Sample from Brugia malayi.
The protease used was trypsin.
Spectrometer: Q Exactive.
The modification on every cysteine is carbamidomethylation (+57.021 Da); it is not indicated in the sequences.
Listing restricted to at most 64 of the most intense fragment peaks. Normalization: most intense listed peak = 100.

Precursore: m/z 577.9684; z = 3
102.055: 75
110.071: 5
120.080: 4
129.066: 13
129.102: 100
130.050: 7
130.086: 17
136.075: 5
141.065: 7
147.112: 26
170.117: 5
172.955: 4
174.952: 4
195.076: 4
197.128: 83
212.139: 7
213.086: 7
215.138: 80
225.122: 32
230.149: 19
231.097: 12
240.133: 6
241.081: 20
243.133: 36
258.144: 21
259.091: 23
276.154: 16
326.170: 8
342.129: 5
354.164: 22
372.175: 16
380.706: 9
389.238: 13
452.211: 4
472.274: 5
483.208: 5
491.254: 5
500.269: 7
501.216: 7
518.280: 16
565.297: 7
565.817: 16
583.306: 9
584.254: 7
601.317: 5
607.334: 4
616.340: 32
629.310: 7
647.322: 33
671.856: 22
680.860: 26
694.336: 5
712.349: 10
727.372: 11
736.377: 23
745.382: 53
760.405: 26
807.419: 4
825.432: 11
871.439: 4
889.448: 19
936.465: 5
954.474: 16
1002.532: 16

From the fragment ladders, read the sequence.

Since the precursor at m/z 577.9684 has charge 3+, its neutral mass is 1730.883 Da.

The y ladder begins at 19.018 (water plus a proton) and is read from the C-terminus:
y1 147.112: +128.094 = K
y2 276.154: +129.042 = E
y3 389.238: +113.084 = L/I
y4 518.280: +129.042 = E
y5 647.322: +129.042 = E
y6 760.405: +113.083 = L/I
y7 889.448: +129.043 = E
y8 1002.532: +113.084 = L/I
Interval from the last y ion to the full peptide (MH+): 729.36 = a gap, left open

b-ion series, N-terminus onward, starting at 1.007 (a proton):
b2 243.133: +242.126 = a gap consistent with E + L/I, or K + N
b3 372.175: +129.042 = E
b4 501.216: +129.041 = E

Given the precursor mass, the b ion at 501.216 and the y ion at 1002.532 break bonds that are 229.15 apart: a gap consistent with K + T

That gives [242.126 Da]EE[229.15 Da]LELEELEK; these steps do not settle the rest. Mass does not tell L from I, so L stands for either.

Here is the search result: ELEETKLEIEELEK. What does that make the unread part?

EL weighs 242.127, for the gap of 242.126.
TK weighs 229.143, for the gap of 229.15.
The whole peptide comes to 1730.883 Da, against 1730.883 measured.

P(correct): 99%
Labelled peaks: 102.055 = a1 | 129.102 = y1-18 | 130.086 = y1-17 | 147.112 = y1 | 212.139 = internal-TK-18 | 213.086 = internal-ET-18 | 215.138 = a2 | 225.122 = b2-18 | 230.149 = internal-TK | 231.097 = internal-ET | 241.081 = internal-EE-18 | 243.133 = b2 | 258.144 = y2-18 | 259.091 = internal-EE | 276.154 = y2 | 354.164 = b3-18 | 372.175 = b3 | 380.706 = y6(2+) | 389.238 = y3 | 472.274 = internal-ETKL | 483.208 = b4-18 | 500.269 = y4-18 | 501.216 = b4 | 518.280 = y4 | 565.817 = y9(2+) | 584.254 = b5-18 | 607.334 = y10-18(2+) | 616.340 = y10(2+) | 629.310 = y5-18 | 647.322 = y5 | 671.856 = y11-18(2+) | 680.860 = y11(2+) | 712.349 = b6-18 | 736.377 = y12-18(2+) | 745.382 = y12(2+) | 760.405 = y6 | 825.432 = b7-18 | 871.439 = y7-18 | 889.448 = y7 | 954.474 = b8-18 | 1002.532 = y8